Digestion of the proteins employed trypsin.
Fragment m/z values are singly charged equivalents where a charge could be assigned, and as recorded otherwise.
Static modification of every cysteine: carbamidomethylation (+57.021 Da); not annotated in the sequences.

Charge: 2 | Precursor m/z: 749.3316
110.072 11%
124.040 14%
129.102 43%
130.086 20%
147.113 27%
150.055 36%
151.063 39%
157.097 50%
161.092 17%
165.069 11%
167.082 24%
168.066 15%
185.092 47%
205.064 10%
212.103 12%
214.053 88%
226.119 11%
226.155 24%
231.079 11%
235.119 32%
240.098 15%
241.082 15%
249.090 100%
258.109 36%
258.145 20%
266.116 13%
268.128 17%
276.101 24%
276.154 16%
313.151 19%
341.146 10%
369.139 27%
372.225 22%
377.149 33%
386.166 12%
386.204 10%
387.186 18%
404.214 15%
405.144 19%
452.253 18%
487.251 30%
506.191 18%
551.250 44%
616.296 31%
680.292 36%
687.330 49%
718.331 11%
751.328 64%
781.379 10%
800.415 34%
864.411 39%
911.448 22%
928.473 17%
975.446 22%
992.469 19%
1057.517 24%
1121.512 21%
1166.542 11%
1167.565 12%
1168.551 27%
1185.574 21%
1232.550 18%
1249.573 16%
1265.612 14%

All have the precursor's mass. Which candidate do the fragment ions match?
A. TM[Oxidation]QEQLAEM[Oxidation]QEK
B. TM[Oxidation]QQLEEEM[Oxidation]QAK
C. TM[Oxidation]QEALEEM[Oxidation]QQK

A.

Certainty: 0.99
What each peak is:
mz,ion
129.102,y1-H2O+
130.086,y1-NH3+
147.113,y1+
185.092,b2-CH4SO+
231.079,b2-H2O+
249.090,b2+
258.145,y2-H2O+
276.154,y2+
313.151,b3-CH4SO+
377.149,b3+
386.166,QEQ internal
386.204,y3-H2O+
387.186,y3-NH3+
404.214,y3+
405.144,M[Oxidation]QE internal
487.251,y4-CH4SO+
506.191,b4+
551.250,y4+
616.296,y5-CH4SO+
680.292,y5+
687.330,y6-CH4SO+
751.328,y6+
800.415,y7-CH4SO+
864.411,y7+
928.473,y8-CH4SO+
975.446,y8-NH3+
992.469,y8+
1057.517,y9-CH4SO+
1121.512,y9+
1185.574,y10-CH4SO+
1232.550,y10-NH3+
1249.573,y10+